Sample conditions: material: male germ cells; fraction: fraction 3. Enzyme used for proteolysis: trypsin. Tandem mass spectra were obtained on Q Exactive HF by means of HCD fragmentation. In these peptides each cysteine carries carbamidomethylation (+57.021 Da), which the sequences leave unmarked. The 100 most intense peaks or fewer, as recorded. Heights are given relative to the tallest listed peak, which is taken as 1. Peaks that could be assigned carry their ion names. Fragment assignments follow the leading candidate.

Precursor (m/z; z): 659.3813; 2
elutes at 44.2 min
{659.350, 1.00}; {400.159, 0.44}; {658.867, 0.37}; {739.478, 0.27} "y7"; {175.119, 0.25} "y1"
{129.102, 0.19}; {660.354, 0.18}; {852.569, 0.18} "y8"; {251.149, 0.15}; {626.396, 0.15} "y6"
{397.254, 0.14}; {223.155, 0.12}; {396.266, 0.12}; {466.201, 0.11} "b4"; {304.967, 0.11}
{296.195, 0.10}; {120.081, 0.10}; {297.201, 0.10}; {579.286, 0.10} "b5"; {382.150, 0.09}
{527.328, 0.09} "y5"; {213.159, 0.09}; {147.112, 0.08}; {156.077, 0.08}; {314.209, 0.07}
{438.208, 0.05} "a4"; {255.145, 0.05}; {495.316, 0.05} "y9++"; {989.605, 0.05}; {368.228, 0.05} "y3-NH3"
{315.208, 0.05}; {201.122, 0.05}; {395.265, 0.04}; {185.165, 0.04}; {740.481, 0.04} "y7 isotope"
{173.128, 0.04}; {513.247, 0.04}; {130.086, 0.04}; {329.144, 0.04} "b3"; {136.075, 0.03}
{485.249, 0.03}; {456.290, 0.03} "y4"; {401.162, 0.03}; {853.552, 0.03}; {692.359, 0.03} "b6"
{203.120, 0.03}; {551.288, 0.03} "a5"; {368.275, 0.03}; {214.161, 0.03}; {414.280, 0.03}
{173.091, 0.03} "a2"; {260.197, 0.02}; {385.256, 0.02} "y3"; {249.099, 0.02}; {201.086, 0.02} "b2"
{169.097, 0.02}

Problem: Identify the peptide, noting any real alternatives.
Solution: AEQHLIVAAPLR, 0.99

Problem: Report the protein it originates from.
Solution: DNA repair-scaffolding protein (Spidr, Q8BGX7), residues 470 to 481.

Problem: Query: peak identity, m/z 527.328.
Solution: That's y5 at m/z 527.328, in other words the last 5 residues (AAPLR), charge 1+.

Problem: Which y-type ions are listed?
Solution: y1, y3, y4, y5, y6, y7, y8 and y9.

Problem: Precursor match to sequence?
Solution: m/z calculated: 659.3855. Resulting error: -6.4 ppm.